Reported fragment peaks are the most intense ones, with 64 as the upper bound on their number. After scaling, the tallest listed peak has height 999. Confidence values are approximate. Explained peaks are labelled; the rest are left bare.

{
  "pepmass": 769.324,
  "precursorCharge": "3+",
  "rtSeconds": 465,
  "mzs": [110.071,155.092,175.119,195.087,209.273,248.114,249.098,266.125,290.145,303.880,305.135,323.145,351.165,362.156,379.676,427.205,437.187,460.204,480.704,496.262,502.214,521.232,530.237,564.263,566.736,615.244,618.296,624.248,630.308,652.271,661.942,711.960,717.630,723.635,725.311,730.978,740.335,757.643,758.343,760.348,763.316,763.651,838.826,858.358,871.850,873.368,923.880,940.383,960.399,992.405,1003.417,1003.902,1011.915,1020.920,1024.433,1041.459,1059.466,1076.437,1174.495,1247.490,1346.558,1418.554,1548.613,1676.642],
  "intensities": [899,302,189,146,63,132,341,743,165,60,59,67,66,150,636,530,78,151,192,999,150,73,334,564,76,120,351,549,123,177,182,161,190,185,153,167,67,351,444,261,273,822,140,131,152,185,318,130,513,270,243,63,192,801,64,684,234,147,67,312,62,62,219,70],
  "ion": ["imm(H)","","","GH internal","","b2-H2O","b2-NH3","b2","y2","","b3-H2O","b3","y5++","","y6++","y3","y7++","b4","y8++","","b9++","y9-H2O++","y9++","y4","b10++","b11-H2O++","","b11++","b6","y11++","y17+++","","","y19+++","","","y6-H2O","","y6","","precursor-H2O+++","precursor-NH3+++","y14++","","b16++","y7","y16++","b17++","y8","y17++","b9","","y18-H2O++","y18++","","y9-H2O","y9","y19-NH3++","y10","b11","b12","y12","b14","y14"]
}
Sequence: HQGHGIEEDEDVSDGHHHRD (confident)
Theoretical neutral mass: 2304.9493 Da; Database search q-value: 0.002; Taxon: Homo sapiens; Precursor neutral mass: 2304.950 Da

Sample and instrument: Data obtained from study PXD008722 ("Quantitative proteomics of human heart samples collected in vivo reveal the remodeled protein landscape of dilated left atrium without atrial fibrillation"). Biological source: Homo sapiens. Sample details: material: right atrium biopsy; clinical group: mitral valve regurgitation; fraction: 5. Protein cleavage by trypsin. Run on Q Exactive, fragmented with HCD.